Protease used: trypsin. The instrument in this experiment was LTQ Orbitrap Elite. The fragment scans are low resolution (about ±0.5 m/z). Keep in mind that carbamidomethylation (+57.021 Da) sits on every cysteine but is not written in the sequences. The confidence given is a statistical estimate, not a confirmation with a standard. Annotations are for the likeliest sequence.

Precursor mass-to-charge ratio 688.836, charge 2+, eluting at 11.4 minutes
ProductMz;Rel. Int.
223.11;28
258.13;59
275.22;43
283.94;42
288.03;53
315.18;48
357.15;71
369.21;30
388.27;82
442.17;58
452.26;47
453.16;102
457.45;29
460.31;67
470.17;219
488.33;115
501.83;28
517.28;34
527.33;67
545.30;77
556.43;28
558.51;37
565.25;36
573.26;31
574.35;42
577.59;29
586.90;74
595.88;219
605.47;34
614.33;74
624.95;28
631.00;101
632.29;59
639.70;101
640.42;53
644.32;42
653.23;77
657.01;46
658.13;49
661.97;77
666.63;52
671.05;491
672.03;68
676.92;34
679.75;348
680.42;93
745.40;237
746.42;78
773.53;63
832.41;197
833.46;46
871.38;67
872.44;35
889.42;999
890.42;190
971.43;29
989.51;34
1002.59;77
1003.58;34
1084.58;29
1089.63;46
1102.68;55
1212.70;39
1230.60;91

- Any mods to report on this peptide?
  Nope.

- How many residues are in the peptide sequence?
  The peptide is 14 residues long.

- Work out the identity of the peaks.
  258.13 y2-NH3, 275.22 y2, 357.15 b4-H2O, 388.27 y3, 460.31 a5, 470.17 b5-H2O, 488.33 b5, 501.83 y10++, 527.33 b6-H2O, 545.30 b6, 595.88 y12++, 632.29 b7, 679.75 precursor-H2O++, 745.40 y7, 832.41 y8, 833.46 y8 M+1, 871.38 y9-H2O, 889.42 y9, 890.42 y9 M+1, 971.43 b11-H2O, 989.51 b11, 1002.59 y10, 1003.58 y10 M+1, 1084.58 b12-H2O, 1089.63 y11, 1230.60 b13

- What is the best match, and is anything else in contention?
  - GETSIGSGGNELQK (confidence 0.99)

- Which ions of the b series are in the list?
  b5, b6, b7, b11 and b13.

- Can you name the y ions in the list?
  y2, y3, y7, y8, y9, y10, y11 and y12.

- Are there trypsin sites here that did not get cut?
  It has none.

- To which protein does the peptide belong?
  RNA editing 3' exouridylylase MP99 (Tb10.70.3850, Q38BP2), residues 254 to 267.